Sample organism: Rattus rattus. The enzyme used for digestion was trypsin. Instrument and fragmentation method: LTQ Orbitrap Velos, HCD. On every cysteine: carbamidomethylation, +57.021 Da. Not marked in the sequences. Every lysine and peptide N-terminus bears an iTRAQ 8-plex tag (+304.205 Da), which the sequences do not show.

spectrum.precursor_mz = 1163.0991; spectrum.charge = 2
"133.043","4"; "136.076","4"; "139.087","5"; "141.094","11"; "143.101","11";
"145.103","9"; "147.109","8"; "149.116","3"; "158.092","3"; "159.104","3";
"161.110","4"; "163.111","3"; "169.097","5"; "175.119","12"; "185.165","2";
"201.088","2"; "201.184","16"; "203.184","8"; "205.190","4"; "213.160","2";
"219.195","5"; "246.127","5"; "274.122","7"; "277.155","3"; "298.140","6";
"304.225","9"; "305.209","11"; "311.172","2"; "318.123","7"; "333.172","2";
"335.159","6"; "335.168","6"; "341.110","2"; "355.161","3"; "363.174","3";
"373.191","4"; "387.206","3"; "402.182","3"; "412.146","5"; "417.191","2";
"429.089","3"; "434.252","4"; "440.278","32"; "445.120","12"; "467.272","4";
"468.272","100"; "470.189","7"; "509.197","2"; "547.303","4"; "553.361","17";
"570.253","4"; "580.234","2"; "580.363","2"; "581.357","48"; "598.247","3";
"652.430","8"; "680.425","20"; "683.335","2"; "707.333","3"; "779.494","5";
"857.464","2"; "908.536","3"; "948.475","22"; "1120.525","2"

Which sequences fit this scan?
YLVVEPAEGDGALCLVCR
Est. probability: 0.99

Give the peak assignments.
{"175.119": "y1", "547.303": "y4", "707.333": "y5", "948.475": "y8", "1120.525": "y10", "468.272": "b1", "581.357": "b2", "680.425": "b3", "779.494": "b4", "908.536": "b5", "158.092": "y1-NH3", "318.123": "y2-NH3", "417.191": "y3-NH3", "440.278": "a1", "553.361": "a2", "652.430": "a3", "169.097": "int. PA", "185.165": "int. LV-CO", "201.088": "int. AE", "213.160": "int. LV", "246.127": "int. LC-CO", "274.122": "int. LC", "298.140": "int. EPA", "355.161": "int. PAEG", "373.191": "int. CLV", "387.206": "int. LCL", "402.182": "int. GALC", "470.189": "int. PAEGD", "133.043": "imm(C(cam))", "136.076": "imm(Y)", "305.209": "cleaved tag"}

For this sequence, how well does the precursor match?
Calculation gives m/z 1163.0978, hence an error of +1.1 ppm.

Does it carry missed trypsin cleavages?
Count: 0.

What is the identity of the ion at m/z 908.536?
The ion b5 accounts for m/z 908.536: the first 5 residues (YLVVE), charge 1+.